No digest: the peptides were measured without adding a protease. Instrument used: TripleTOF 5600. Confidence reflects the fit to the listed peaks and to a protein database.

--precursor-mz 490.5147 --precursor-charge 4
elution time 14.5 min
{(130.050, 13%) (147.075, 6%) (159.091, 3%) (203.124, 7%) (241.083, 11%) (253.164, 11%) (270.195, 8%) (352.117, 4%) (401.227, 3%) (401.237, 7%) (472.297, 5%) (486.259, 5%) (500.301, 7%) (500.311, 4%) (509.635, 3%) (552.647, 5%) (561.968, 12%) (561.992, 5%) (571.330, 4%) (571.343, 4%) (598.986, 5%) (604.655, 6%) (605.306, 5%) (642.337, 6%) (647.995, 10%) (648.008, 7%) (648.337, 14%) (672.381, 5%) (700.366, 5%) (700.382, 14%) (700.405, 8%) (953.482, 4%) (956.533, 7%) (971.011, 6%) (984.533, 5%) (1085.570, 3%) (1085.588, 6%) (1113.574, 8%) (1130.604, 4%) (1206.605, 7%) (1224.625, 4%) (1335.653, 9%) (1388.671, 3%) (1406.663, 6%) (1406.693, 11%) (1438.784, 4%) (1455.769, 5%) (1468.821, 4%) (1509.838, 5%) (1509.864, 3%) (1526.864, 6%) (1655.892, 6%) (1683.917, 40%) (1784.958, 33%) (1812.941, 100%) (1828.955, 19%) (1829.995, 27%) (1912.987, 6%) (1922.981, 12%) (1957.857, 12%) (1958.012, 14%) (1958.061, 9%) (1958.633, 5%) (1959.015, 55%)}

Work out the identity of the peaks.
| m/z | ion |
|---|---|
| 147.075 | y1 |
| 1388.671 | y11 |
| 270.195 | b2 |
| 401.237 | b3 |
| 500.301 | b4 |
| 571.343 | b5 |
| 700.382 | b6 |
| 1455.769 | b12 |
| 1683.917 | b14 |
| 561.968 | b14^3+ |
| 1812.941 | b15 |
| 130.050 | y1-NH3 |
| 1828.955 | y15-NH3 |
| 253.164 | b2-NH3 |
| 1224.625 | b10-H2O |
| 1438.784 | b12-NH3 |
| 672.381 | a6 |
| 1784.958 | a15 |
| 486.259 | precursor-NH3^4+ |
| 1959.015 | precursor |
| 159.091 | imm W |

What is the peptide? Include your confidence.
IRMVAEWRLSRGVEEQ [99%]

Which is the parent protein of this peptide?
E3 ubiquitin-protein ligase Itchy homolog (ITCH, Q96J02), residues 738 to 753.

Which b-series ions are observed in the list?
b2, b3, b4, b5, b6, b12, b14 and b15.